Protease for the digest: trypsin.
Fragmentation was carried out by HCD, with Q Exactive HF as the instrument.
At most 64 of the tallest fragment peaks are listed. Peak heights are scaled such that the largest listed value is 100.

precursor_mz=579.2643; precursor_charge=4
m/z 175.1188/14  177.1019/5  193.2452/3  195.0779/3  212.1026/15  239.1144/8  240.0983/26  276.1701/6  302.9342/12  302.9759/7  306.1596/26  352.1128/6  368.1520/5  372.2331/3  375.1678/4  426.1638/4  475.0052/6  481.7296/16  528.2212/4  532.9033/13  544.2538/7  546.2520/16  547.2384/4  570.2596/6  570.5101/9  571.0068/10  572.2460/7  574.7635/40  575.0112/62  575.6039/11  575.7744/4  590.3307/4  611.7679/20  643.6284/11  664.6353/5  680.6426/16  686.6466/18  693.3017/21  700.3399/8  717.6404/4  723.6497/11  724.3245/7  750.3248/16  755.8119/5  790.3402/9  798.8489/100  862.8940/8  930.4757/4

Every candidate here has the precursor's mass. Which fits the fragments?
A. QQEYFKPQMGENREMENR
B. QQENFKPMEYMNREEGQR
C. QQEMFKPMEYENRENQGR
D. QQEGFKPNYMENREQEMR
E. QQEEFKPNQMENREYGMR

Answer: D
Totals of matched b and y ions: 4 for A, 3 for B, 3 for C, 13 for D and 4 for E.

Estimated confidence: high
Assigned peaks: y1 at 175.1188 | PN internal at 212.1026 | b2-H2O at 239.1144 | b2-NH3 at 240.0983 | FK internal at 276.1701 | y2 at 306.1596 | b3-H2O at 368.1520 | PNY internal at 375.1678 | b4-NH3 at 426.1638 | y7 2+ at 481.7296 | y12 3+ at 532.9033 | y8 2+ at 546.2520 | b5-H2O at 572.2460 | p-H2O 4+ at 574.7635 | p-NH3 4+ at 575.0112 | y13 3+ at 575.6039 | y9 2+ at 611.7679 | y15 3+ at 643.6284 | y16 3+ at 686.6466 | y10 2+ at 693.3017 | b6-H2O at 700.3399 | y11 2+ at 750.3248 | y12-NH3 2+ at 790.3402 | y12 2+ at 798.8489 | y13 2+ at 862.8940